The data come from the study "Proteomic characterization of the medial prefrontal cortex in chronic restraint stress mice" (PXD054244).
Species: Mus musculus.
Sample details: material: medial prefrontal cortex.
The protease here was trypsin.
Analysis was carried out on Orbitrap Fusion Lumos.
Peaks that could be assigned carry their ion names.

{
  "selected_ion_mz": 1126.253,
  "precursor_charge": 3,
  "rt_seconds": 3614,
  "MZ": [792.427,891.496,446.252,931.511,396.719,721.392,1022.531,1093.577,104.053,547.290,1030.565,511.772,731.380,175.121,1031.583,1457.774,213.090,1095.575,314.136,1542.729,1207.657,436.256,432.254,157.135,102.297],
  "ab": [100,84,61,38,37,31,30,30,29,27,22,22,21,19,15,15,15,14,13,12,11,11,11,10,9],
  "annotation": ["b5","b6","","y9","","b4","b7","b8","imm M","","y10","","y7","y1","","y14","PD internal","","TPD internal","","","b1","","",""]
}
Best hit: (tmtpro)-MGVEAVMALLEGTPDTPAC(cam)VVSLSGNQAVR
Conf.: probable
Lower-ranked matches: -
PTMs: a TMTpro tag on the N-terminus and carbamidomethylation on C19; Share of listed intensity explained: 67%; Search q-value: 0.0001; Source protein: ATP-dependent 6-phosphofructokinase, muscle type (Pfkm, P47857); Order not fixed by the main ion series: G2-E4, L9-T16, P17-V20, S22-L23, S24-V29